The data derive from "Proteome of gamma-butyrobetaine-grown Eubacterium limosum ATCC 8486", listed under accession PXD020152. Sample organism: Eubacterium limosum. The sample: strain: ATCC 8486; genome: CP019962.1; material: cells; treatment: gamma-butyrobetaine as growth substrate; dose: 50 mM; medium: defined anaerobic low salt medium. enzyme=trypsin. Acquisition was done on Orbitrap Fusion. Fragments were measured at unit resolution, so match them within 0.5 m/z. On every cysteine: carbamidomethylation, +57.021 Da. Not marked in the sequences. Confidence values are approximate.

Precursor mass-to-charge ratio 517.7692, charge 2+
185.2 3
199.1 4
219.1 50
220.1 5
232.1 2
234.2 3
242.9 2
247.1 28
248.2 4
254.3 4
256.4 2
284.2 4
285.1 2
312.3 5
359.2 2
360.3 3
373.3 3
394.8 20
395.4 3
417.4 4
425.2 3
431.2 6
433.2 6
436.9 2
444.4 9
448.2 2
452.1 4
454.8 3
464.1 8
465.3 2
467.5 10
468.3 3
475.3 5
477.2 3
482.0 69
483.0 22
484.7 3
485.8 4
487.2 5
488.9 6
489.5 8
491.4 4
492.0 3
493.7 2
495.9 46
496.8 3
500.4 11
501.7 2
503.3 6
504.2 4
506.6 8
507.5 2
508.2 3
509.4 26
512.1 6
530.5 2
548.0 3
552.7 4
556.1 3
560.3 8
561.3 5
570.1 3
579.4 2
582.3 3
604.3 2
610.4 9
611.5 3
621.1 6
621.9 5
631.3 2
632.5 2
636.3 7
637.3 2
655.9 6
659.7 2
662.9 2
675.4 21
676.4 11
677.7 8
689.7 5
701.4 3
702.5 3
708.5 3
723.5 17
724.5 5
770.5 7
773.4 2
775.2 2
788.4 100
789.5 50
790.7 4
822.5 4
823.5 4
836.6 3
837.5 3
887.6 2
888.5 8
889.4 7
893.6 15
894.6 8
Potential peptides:
- FVIDEFHK	almost certain
Mods: none
Elemental formula: C50H71N11O13
Bonds covered: 7 of 7
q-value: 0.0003
From protein: Adenine phosphoribosyltransferase (apt, A0AAC9W333)
Organism: Eubacterium limosum
Observed mass: 1033.524 Da
Order not fixed by the main ion series: none
Annotation:
- 219.1: a2
- 247.1: b2
- 284.2: y2
- 360.3: b3
- 394.8: y6²⁺
- 431.2: y3
- 444.4: y7²⁺
- 475.3: b4
- 560.3: y4
- 604.3: b5
- 675.4: y5
- 676.4: y5+i
- 788.4: y6
- 789.5: y6+i
- 888.5: b7